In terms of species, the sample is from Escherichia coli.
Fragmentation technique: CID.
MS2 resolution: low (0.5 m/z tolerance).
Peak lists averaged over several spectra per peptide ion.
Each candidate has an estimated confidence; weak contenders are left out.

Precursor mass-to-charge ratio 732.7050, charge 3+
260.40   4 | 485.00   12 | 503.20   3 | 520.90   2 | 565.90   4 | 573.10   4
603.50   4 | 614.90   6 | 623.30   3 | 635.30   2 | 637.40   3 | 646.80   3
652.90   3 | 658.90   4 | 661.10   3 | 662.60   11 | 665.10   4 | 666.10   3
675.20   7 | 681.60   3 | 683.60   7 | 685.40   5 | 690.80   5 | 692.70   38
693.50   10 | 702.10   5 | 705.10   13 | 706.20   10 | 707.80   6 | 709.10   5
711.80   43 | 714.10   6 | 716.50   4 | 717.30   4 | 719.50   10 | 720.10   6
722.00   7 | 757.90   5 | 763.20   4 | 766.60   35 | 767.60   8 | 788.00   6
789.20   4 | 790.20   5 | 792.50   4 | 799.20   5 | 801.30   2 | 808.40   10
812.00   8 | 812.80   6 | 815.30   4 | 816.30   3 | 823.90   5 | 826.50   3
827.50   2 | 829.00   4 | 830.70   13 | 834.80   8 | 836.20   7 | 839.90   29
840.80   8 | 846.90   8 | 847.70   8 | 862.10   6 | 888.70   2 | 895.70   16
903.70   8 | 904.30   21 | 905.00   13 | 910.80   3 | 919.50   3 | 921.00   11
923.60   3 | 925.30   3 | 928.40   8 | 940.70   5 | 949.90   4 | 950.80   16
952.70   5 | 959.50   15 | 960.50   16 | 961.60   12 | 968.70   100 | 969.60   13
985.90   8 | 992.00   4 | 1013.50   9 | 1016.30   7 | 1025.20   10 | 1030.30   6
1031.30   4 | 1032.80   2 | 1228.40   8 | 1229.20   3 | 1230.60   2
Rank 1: M(+15.99)IEQFFRPDSVEQALELK
Match confidence: 0.98
Molecular formula: C98H154N24O31S; Monoisotopic mass: 2195.0933 Da; Matched intensity: 33%; Bonds covered: 7 of 17; Taxon: Escherichia coli; Order not shown by the fragments: E3-Q4, P8-A14, L15-K18
Ions assigned: b7++ at 485.00; y11++ at 614.90; y12++ at 692.70; y13++ at 766.60; y14++ at 839.90; b14++ at 847.70; y15++ or b15++ at 904.30; y16-H2O++ at 959.50; y16++ at 968.70; y17++ at 1025.20